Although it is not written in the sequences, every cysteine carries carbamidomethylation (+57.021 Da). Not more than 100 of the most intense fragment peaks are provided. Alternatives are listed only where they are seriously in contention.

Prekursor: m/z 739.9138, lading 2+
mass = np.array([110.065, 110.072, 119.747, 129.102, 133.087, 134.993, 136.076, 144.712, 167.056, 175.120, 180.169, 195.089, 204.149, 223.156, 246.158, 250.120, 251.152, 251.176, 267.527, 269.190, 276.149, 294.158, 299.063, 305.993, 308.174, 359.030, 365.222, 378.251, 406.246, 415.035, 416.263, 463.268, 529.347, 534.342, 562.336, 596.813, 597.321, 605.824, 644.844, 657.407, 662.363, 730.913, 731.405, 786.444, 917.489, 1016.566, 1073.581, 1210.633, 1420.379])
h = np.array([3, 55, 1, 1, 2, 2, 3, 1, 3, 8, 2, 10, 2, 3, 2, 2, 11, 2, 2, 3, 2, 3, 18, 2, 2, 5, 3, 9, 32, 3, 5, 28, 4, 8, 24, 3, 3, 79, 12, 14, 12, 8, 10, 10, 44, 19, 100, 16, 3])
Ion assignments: 175.120 -> y1; 246.158 -> y2; 416.263 -> y4; 529.347 -> y5; 657.407 -> y6; 786.444 -> y7; 917.489 -> y8; 1016.566 -> y9; 1073.581 -> y10; 1210.633 -> y11; 605.824 -> y11++; 662.363 -> y12++; 269.190 -> b2; 406.246 -> b3; 463.268 -> b4; 562.336 -> b5; 596.813 -> y11-H2O++; 251.176 -> b2-H2O; 378.251 -> a3; 534.342 -> a5; 730.913 -> prec-H2O++; 731.405 -> prec-NH3++; 195.089 -> int. HG; 223.156 -> int. LH-CO; 251.152 -> int. LH; 294.158 -> int. HGV; 308.174 -> int. LHG; 110.072 -> H immonium
Ranking:
  [Acetyl]-LLHGVMEQLGIAR - secure
Modifications: acetylation on the N-terminus | Formula: C65H111N19O18S | Source protein: Neuroendocrine protein 7B2 (SCG5, P05408) | Protein positions: 43-55 | Species: Homo sapiens

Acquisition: Organism: Homo sapiens. The proteins were cleaved with trypsin. The peptide ions were fragmented by HCD.